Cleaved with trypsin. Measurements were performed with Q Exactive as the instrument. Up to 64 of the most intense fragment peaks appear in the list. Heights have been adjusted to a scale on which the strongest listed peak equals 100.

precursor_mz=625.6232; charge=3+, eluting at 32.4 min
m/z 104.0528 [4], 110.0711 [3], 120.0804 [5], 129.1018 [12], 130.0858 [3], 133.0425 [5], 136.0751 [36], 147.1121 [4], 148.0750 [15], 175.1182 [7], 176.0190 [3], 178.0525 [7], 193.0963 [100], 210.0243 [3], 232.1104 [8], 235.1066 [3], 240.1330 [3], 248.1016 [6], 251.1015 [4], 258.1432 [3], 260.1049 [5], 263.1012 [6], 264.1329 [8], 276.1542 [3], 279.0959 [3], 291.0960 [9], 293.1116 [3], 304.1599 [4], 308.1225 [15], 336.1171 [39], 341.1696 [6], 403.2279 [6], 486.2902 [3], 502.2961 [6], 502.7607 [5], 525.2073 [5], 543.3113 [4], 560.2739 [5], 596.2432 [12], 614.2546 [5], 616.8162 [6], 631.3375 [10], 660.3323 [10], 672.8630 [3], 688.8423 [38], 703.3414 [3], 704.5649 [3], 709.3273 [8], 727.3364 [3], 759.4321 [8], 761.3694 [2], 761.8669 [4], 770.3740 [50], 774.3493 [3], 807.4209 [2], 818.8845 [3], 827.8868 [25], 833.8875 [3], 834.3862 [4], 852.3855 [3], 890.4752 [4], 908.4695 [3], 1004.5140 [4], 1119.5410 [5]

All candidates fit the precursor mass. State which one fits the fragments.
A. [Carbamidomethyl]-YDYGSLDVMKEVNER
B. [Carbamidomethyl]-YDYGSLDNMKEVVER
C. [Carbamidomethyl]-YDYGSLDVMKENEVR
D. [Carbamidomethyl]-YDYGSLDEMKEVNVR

[Carbamidomethyl]-YDYGSLDNMKEVVER, candidate B. b and y ions matched to peaks: 12 for A, 17 for B, 12 for C and 11 for D.

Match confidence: 85%
Peak labels: 175.1182 is y1; 304.1599 is y2; 403.2279 is y3; 502.2961 is y4; 631.3375 is y5; 759.4321 is y6; 890.4752 is y7; 1004.5140 is y8; 502.7607 is y8^2+; 1119.5410 is y9; 560.2739 is y9^2+; 616.8162 is y10^2+; 660.3323 is y11^2+; 688.8423 is y12^2+; 770.3740 is y13^2+; 827.8868 is y14^2+; 336.1171 is b2; 761.3694 is y13-H2O^2+; 761.8669 is y13-NH3^2+; 818.8845 is y14-H2O^2+; 614.2546 is b10-NH3^2+; 193.0963 is a1; 308.1225 is a2; 240.1330 is internal-KE-H2O; 251.1015 is internal-DY-CO; 258.1432 is internal-KE; 279.0959 is internal-DY; 104.0528 is Imm-M; 136.0751 is Imm-Y